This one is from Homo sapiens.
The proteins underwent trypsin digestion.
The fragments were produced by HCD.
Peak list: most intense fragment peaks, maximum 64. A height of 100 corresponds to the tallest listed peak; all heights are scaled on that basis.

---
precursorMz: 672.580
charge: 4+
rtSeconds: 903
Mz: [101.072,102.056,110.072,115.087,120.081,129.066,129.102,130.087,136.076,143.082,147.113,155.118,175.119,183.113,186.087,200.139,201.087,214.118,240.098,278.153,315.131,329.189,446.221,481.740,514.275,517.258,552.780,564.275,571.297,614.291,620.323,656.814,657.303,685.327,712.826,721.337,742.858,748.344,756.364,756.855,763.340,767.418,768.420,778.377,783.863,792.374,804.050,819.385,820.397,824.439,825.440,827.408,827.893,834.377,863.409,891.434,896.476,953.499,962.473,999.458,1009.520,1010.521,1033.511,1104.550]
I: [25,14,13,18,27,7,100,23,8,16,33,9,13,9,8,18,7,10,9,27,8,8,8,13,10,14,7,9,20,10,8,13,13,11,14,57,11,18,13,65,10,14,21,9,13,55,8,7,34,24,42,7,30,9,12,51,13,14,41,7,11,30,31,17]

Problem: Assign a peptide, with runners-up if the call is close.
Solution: KAEQQQREEAGGEAAAAAAAERGEMK
ID confidence: strong, 90%

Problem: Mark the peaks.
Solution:
imm Q: 101.072
imm E: 102.056
int(AA-CO): 115.087
int(AG): 129.066
y1-H2O: 129.102
y1-NH3: 130.087
int(AA): 143.082
y1: 147.113
b2-NH3: 183.113
int(AGG): 186.087
b2: 200.139
int(AE): 201.087
int(AAA): 214.118
y2: 278.153
int(EAGG): 315.131
y8++: 446.221
y9++: 481.740
y10++: 517.258
y11++: 552.780
b9++: 564.275
y5: 620.323
b12++: 656.814
b13-NH3++: 712.826
b13++: 721.337
b14-NH3++: 748.344
b14++: 756.855
b15-NH3++: 783.863
b15++: 792.374
b24+++: 804.050
b16-NH3++: 819.385
y7: 820.397
b16++: 827.893
b17++: 863.409
y8: 891.434
y9: 962.473
y10: 1033.511
y11: 1104.550

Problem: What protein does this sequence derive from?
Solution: AT-rich interactive domain-containing protein 1A (ARID1A, O14497), residues 26 to 51.

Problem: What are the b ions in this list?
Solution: b2, b9, b12, b13, b14, b15, b16, b17 and b24.